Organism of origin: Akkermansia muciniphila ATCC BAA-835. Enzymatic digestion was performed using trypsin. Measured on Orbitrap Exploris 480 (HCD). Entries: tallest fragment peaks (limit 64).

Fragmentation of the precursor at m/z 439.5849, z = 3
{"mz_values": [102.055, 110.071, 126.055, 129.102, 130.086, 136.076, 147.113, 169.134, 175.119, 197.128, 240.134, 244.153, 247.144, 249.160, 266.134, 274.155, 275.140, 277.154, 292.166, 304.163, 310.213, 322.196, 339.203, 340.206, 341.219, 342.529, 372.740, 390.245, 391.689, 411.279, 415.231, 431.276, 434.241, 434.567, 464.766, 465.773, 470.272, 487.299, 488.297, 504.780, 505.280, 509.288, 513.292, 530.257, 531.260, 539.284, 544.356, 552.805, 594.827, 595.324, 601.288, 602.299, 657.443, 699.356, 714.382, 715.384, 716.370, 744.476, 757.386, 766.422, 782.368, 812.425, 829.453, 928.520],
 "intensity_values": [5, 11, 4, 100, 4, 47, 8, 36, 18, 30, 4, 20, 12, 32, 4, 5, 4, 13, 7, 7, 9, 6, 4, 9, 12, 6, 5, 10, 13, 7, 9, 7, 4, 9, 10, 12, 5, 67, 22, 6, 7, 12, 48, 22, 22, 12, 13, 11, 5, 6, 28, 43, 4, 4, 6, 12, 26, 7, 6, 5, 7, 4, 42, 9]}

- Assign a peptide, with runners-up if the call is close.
  KYPVLNDPSKR
Conf.: very high

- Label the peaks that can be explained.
  * 175.119 = y(1)
* 390.245 = y(3)
* 487.299 = y(4)
* 244.153 = y(4)++
* 716.370 = y(6)
* 829.453 = y(7)
* 415.231 = y(7)++
* 928.520 = y(8)
* 464.766 = y(8)++
* 513.292 = y(9)++
* 342.529 = y(9)+++
* 594.827 = y(10)++
* 292.166 = b(2)
* 504.780 = y(9)-NH3++
* 274.155 = b(2)-H2O
* 275.140 = b(2)-NH3
* 470.272 = b(4)-H2O
* 812.425 = b(7)-H2O
* 310.213 = internal-PVL
* 539.284 = internal-PVLND
* 136.076 = Imm-Y
* 505.280 = y(9)-NH3++ M+1
* 595.324 = y(10)++ M+1